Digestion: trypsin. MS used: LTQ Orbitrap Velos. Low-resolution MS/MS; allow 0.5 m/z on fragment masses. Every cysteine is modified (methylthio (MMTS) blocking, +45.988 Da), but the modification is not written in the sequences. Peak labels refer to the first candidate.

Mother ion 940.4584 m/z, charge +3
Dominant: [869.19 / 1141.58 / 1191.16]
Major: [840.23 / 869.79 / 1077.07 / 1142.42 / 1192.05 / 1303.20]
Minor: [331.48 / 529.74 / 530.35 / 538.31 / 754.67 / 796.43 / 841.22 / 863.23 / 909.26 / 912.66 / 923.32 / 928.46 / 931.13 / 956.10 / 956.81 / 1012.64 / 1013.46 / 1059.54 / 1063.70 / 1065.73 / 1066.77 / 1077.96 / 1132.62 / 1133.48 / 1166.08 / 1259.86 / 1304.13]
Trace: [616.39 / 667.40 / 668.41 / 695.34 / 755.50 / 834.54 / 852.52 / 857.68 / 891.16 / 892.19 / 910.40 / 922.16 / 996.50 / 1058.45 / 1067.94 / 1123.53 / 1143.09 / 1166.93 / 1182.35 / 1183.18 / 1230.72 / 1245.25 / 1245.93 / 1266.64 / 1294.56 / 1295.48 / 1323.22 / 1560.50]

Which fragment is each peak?
y_11++: 529.74
y_13: 1230.72
y_19++: 912.66
y_20++: 956.10
y_21++: 1012.64
y_22++: 1077.07
y_23++: 1141.58
y_24++: 1191.16
y_25++: 1259.86
y_25+++: 840.23
y_26++: 1303.20
b_5: 538.31
b_6: 667.40
b_7: 796.43
b_8: 909.26
b_9: 996.50
b_22++: 1066.77
b_26++: 1245.25
b_27++: 1323.22
y_10-NH3: 928.46
y_23-H2O++: 1132.62
y_18++ or y_26+++: 869.19
b_8 isotope: 910.40

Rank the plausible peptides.
- TISHVEEISSTQGGYGDLSGGGGAIDRR (firm)